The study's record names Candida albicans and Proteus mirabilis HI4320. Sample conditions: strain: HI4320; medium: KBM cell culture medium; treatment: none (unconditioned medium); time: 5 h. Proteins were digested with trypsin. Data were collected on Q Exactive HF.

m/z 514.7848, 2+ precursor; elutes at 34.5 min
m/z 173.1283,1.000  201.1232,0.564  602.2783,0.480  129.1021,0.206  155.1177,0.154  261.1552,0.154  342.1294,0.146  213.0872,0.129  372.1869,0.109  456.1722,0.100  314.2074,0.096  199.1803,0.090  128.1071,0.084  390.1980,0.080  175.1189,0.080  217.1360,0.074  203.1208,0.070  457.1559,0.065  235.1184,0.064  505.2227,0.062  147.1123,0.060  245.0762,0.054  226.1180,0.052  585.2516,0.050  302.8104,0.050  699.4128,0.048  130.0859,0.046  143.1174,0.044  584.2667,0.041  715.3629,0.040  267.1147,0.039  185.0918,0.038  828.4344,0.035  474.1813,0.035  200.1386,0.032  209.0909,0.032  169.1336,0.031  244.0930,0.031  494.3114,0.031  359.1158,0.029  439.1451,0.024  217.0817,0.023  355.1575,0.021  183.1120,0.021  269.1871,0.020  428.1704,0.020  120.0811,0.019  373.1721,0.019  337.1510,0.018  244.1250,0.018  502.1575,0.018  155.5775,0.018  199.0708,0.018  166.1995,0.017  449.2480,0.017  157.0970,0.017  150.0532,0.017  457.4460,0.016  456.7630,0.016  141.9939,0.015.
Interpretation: TVLIPDENK (99%)
Chemical formula: C45H77N11O16 | Calculated monoisotopic mass: 1027.5550 Da | Mass error: +0.1 ppm | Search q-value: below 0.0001 | Protein match: Lon protease (lon, B4EU55) | Position in protein: 733-741 | Residues the ladder does not order: T1-V2
Annotated peaks: 173.1283 -> a2, 201.1232 -> b2, 602.2783 -> y5, 129.1021 -> y1-H2O, 261.1552 -> y2, 342.1294 -> internal PDE, 213.0872 -> internal PD, 372.1869 -> y3-H2O, 456.1722 -> internal PDEN, 314.2074 -> b3, 390.1980 -> y3, 505.2227 -> y4, 147.1123 -> y1, 245.0762 -> internal DE, 585.2516 -> y5-NH3, 130.0859 -> y1-NH3, 584.2667 -> y5-H2O, 715.3629 -> y6, 185.0918 -> internal PD-CO, 244.0930 -> internal EN, 217.0817 -> internal DE-CO, 183.1120 -> b2-H2O, 373.1721 -> y3-NH3